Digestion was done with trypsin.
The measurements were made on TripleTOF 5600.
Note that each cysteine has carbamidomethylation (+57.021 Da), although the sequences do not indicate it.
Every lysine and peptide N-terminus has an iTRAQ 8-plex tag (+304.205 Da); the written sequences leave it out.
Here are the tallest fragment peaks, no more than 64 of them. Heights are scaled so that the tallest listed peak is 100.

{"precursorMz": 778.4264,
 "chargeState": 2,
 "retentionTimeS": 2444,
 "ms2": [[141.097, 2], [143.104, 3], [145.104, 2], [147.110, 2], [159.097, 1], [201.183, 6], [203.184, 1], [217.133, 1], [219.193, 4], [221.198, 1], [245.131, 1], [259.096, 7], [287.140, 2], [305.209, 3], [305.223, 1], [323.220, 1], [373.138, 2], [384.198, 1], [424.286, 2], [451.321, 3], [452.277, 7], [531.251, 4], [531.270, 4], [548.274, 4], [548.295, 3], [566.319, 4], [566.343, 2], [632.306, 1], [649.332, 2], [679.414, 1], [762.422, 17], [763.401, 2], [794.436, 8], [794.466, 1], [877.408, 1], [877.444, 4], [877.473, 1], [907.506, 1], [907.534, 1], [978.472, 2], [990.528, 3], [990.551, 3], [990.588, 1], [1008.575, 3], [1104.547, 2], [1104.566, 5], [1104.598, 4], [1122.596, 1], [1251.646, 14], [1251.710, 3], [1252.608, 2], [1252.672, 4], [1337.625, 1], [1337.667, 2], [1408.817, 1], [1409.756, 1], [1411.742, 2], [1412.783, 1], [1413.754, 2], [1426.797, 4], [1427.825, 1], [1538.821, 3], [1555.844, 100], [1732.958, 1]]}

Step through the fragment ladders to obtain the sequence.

The 2+ precursor ion, m/z 778.4264, has neutral mass 1554.838 Da.

Reading from the C-terminal end, the y series starts at water plus a proton (19.018):
y(n) 548.274: +529.256 = residues not identified by this step
y(n) 649.332: +101.058 = T
y(n) 762.422: +113.090 = L/I
y(n) 877.444: +115.022 = D
y(n) 990.528: +113.084 = L/I
y(n) 1104.566: +114.038 = N
What is left from the last y ion to MH+: 451.28 = F with the terminal +304.21

Take a proton (1.007) as the start and read the b series from the N-terminus:
b1 452.277: +451.270 = F with the terminal +304.21
b2 566.319: +114.042 = N
b3 679.414: +113.095 = L/I
b4 794.436: +115.022 = D
b5 907.506: +113.070 = L/I
b(n) 1252.672: +345.166 = residues not identified by this step
MH+ minus water minus the last b ion: 285.16 = a gap consistent with E + R, or V + W

From b 1252.672, y 548.274 and the neutral mass: 244.09 = a gap consistent with M(+15.99) + P

Combined: FNLDLT[244.09 Da][285.16 Da]. These steps give only the mass of each gap. Any L could be I.

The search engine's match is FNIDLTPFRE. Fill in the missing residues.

244.09: PF, 244.121 by calculation
285.16: RE, 285.144 by calculation
The whole peptide comes to 1554.835 Da, against 1554.838 measured.

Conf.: almost certain
Marked peaks: 287.140 (y(2)-NH3), 424.286 (a(1)), 452.277 (b(1)), 531.251 (y(4)-NH3), 548.274 (y(4)), 566.319 (b(2)), 632.306 (y(5)-NH3), 649.332 (y(5)), 679.414 (b(3)), 762.422 (y(6)), 794.436 (b(4)), 877.444 (y(7)), 907.506 (b(5)), 990.528 (y(8)), 990.551 (b(6)-H2O), 1008.575 (b(6)), 1104.566 (y(9)), 1252.672 (b(8)), 1555.844 (p)